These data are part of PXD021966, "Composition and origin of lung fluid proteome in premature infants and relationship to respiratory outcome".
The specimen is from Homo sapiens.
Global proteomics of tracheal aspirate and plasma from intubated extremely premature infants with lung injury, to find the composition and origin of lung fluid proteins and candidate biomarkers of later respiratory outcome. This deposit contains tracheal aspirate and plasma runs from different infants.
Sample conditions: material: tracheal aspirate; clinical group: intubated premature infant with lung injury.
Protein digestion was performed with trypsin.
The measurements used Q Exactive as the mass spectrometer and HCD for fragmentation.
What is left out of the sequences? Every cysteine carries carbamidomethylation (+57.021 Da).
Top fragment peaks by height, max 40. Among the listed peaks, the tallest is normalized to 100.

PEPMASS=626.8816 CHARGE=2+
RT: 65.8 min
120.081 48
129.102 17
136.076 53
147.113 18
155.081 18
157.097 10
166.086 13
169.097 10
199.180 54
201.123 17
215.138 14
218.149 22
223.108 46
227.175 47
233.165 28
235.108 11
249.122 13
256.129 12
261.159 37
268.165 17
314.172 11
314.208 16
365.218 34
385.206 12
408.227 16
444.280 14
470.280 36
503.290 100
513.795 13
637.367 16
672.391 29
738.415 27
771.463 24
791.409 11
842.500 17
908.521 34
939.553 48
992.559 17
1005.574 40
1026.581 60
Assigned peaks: y1 147.11; y4 444.28; y6 672.39; y7 771.46; y8 842.50; y9 939.55; y9++ 470.28; y10 1026.58; y10++ 513.80; b2 227.18; b3 314.21; y1-H2O 129.10; a2 199.18; int(SPA) 256.13; int(PAV) 268.17
Suggested sequence: LLSPAVIDSPLK, 0.99
Modifications: none; Monoisotopic mass: 1251.7438 Da; Precursor error: +3.8 ppm; Share of listed intensity explained: 39%; Bonds covered: 7 of 11; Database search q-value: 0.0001; Source protein: Phospholipid transfer protein (PLTP, P55058); Protein positions: 313-324; Observed mass: 1251.749 Da; Cleavage: one end was not made by the enzyme; Residues whose order the peaks leave open: I7-D8, S9-L11